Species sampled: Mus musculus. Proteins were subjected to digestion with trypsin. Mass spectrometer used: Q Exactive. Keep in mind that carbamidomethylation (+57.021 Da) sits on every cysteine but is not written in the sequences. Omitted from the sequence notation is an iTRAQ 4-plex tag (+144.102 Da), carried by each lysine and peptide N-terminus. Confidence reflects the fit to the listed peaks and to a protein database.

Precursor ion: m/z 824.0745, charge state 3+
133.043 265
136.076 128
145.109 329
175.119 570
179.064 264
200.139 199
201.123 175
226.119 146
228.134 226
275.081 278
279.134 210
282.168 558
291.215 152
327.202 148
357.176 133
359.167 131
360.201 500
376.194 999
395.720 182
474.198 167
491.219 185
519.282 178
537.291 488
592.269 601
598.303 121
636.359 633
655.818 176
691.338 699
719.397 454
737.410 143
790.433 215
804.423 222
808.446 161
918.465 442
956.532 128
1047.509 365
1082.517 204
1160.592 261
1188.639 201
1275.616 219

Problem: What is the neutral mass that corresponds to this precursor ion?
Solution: First m/z − 1.00728, then × 3: 2469.202 Da.

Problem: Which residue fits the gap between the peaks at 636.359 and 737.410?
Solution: The gap is 101.051, which matches threonine (T), residue mass 101.048.

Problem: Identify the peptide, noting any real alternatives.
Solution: HPSAVTACNLDLENLVTDSNR
Estimated probability: 99%
Competing matches: nothing close

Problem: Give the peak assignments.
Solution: 376.194 [y3], 691.338 [y6], 636.359 [b5], 592.269 [y5], 175.119 [y1], 282.168 [b1], 360.201 [b6-18^2], 537.291 [b4], 719.397 [b6-18], 918.465 [y8], 1047.509 [y9], 145.109 [tag ion], 275.081 [internal-CN], 133.043 [Imm-C(cam)], 1160.592 [y10], 228.134 [internal-NL], 804.423 [y7], 1275.616 [y11], 790.433 [b7-18], 1082.517 [b9], 200.139 [internal-NL-28], 491.219 [y4], 395.720 [b7-18^2], 519.282 [b4-18], 655.818 [b11^2], 201.123 [internal-VT], 474.198 [y4-17], 808.446 [b7], 327.202 [internal-NLV], 737.410 [b6], 357.176 [internal-LEN], 359.167 [y3-17], 598.303 [b10^2]

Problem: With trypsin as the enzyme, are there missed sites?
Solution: No missed sites.

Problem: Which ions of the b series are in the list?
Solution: b1, b4, b5, b6, b7, b9, b10 and b11.